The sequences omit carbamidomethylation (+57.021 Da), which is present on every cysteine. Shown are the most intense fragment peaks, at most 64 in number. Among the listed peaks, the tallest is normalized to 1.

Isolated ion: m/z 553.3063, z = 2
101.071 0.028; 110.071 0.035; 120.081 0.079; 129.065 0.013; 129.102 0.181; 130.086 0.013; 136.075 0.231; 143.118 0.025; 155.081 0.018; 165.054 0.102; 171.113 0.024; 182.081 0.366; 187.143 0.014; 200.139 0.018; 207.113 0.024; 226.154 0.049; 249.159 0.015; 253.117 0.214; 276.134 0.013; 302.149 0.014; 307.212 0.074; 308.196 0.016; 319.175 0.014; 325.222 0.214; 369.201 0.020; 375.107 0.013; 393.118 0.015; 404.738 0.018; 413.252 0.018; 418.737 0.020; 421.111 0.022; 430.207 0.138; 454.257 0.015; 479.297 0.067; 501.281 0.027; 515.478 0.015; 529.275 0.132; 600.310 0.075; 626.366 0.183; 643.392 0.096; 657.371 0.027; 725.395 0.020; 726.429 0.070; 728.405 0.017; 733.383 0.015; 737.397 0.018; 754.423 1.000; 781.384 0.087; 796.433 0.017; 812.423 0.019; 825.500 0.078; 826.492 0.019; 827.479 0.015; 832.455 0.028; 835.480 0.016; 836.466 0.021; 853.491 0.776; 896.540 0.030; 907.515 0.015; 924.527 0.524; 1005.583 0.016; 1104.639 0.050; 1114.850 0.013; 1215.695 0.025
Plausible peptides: {"KPVPGFQVAY": "99%"}
Theoretical neutral mass: 1104.5968 Da
Precursor mass error: +1.1 ppm
Matched intensity: 82%
Backbone bonds with an ion: 7 of 9
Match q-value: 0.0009
Source protein: Ribosomal RNA-processing protein 7 homolog A (RRP7A, Q9Y3A4)
Observed mass: 1104.598 Da
Residues the ladder does not order: K1-P2, P4-G5
Assignments: {"imm Q": 101.071, "imm F": 120.081, "imm Y": 136.075, "internal VA-CO": 143.118, "internal PG": 155.081, "internal VA": 171.113, "y1": 182.081, "b2": 226.154, "y2": 253.117, "internal FQ": 276.134, "internal PGF": 302.149, "b3-H2O": 307.212, "b3-NH3": 308.196, "b3": 325.222, "b7-NH3²⁺": 369.201, "b8-NH3²⁺": 418.737, "internal PGFQ": 430.207, "b9-NH3²⁺": 454.257, "b5": 479.297, "internal PGFQV": 529.275, "internal PGFQVA": 600.310, "b6": 626.366, "a7": 726.429, "b7-NH3": 737.397, "b7": 754.423, "y7": 781.384, "a8": 825.500, "b8-H2O": 835.480, "b8-NH3": 836.466, "b8": 853.491, "b9": 924.527}

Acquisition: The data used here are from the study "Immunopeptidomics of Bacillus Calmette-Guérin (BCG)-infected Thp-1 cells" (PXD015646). Sample conditions: organism: Homo sapiens infected with Mycobacterium bovis BCG; strain: THP-1; material: macrophage-like cells (PMA-differentiated); treatment: infection with BCG-GFP; extract: HLA class I-bound peptides (W6/32 immunoprecipitation); fraction: pooled even HPLC fractions. Keep in mind that nobody digested this sample with a protease before measuring it. Instrument: Orbitrap Fusion Lumos.